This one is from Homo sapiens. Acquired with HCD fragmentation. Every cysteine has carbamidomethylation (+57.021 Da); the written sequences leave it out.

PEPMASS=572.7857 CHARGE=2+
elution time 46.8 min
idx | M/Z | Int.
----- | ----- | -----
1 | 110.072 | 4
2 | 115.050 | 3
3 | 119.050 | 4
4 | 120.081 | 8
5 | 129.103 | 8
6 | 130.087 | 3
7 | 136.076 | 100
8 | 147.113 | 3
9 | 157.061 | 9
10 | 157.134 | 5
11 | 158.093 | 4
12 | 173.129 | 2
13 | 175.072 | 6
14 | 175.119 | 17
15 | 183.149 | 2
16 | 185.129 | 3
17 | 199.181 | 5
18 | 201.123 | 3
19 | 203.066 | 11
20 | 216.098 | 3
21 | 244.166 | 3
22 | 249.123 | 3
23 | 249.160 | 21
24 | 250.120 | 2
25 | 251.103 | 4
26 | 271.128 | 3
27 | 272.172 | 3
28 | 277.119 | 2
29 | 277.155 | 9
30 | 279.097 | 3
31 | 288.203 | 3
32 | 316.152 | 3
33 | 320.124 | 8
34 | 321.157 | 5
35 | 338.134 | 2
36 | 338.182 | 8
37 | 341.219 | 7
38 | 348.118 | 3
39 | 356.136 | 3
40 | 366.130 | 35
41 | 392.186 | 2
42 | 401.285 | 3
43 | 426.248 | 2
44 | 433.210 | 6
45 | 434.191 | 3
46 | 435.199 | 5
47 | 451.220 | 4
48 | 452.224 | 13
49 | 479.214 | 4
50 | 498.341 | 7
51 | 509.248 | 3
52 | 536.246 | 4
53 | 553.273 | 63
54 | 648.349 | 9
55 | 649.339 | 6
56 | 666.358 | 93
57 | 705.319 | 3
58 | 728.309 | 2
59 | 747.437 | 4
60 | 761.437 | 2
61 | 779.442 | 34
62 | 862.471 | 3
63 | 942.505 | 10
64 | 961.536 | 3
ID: SDYLLTNYR
Est. probability: 99%
Chemical formula: C51H77N13O17
Explained intensity: 76%
Cleavages seen: 7 of 8
Protein match: 5-hydroxytryptamine receptor 3A (HTR3A, P46098)
Protein's organism: Homo sapiens
Order not shown by the fragments: S1-D2
Identified fragments: {"y_1": 175.12, "y_2": 338.18, "y_3": 452.22, "y_4": 553.27, "y_5": 666.36, "y_6": 779.44, "y_7": 942.51, "b_2": 203.07, "b_3": 366.13, "b_4": 479.21, "y_1-NH3": 158.09, "y_2-NH3": 321.16, "y_3-NH3": 435.20, "y_4-NH3": 536.25, "y_5-H2O": 648.35, "y_6-H2O": 761.44, "b_3-H2O": 348.12, "a_2": 175.07, "a_3": 338.13, "a_4": 451.22, "int(TN)": 216.10, "int(YL-CO)": 249.16, "int(DY-CO)": 251.10, "int(YL)": 277.16, "int(DY)": 279.10, "imm. Y": 136.08}